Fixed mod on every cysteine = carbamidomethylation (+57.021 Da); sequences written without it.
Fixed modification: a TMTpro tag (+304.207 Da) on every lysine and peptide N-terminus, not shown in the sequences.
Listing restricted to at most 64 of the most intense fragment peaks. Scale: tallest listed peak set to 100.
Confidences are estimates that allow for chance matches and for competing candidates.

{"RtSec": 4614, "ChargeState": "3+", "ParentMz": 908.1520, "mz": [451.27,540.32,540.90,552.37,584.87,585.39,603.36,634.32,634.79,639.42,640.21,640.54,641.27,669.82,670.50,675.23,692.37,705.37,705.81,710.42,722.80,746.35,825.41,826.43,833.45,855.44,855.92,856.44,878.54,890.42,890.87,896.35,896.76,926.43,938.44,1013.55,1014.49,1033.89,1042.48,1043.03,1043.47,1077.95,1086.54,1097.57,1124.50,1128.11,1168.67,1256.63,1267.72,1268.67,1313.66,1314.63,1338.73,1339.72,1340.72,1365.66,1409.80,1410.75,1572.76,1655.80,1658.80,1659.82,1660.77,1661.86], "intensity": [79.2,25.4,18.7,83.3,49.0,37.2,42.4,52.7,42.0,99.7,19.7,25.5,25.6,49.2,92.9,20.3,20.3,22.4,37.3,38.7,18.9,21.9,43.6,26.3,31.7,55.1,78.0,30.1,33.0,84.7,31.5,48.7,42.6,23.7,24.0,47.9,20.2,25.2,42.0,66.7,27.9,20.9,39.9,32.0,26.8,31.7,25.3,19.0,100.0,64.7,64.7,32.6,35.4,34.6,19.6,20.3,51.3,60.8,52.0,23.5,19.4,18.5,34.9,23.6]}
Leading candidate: SIASGITYAVAAGNESTDASTK (confidence 99%)
Chemical formula: C104[13C]14H194N26[15N]4O42 | Precursor mass error: +0.9 ppm | Explained intensity: 46% | Bonds covered: 14 of 21 | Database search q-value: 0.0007 | Organism: Streptomyces formicae | Measured neutral mass: 2721.434 Da | Order not fixed by the main ion series: S1-I6, T7-Y8, N14-E15
Fragment assignments: y1 +K (451.27), y2 +T (552.37), y3 +S (639.42), y4 +A (710.42), y5 +D (825.41), y6 +T (926.43), y7 +S (1013.55), y9 +NE (1256.63), y10 +G (1313.66), b6 (833.45), b8 +TY (1097.57), b9 +A (1168.67), b10 +V (1267.72), b11 +A (1338.73), b11^2 (669.82), b12 +A (1409.80), b12^2 (705.81), b15^2 +GNE (855.92), b19^2 (1042.48), y8-H2O (1124.50), y5 isotope (826.43), y7 isotope (1014.49), b10 isotope (1268.67), y10 isotope (1314.63), b11 isotope (1339.72)

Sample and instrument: The sample material stems from Streptomyces formicae. Biomass from SFM agar (5 days, cellophane) lysed in SDS, chloroform/methanol precipitation, trypsin digestion in SDC, TMT16plex labelling, pooled, high-pH reversed-phase fractionation, LC-MS/MS on Orbitrap Eclipse. Protease: trypsin. Instrument = Orbitrap Eclipse; fragmentation = CID. Expect fragment mass errors of up to 0.5 m/z.